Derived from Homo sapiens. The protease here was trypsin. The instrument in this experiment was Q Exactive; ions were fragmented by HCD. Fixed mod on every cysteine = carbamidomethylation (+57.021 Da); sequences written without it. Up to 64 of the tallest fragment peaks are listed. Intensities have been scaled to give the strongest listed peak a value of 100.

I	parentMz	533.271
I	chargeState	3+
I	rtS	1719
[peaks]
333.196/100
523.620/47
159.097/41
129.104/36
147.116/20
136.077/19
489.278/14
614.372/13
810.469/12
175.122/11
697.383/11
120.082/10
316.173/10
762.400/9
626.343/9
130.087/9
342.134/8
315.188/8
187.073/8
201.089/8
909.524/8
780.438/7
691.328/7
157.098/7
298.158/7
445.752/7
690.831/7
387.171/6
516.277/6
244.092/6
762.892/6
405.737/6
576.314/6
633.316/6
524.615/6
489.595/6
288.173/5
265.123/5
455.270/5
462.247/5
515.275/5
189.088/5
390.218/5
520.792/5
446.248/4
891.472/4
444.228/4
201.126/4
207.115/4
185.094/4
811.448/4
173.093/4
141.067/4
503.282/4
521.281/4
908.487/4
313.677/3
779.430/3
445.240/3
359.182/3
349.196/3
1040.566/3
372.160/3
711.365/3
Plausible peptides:
1. DANEQMVLAHVTNR (confident, 99%)
Elemental formula: C65H108N22O23S
Calculated monoisotopic mass: 1596.7678 Da
Share of listed intensity explained: 18%
Cleavages seen: 9 of 13
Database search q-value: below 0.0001
Precursor neutral mass: 1596.791 Da
Peaks accounted for: y(1) 175.122; y(3) 390.218; y(4) 489.278; y(5) 626.343; y(5)²⁺ 313.677; y(6) 697.383; y(6)²⁺ 349.196; y(7) 810.469; y(7)²⁺ 405.737; y(8) 909.524; y(8)²⁺ 455.270; y(9) 1040.566; y(9)²⁺ 520.792; b(2) 187.073; y(10)-NH3²⁺ 576.314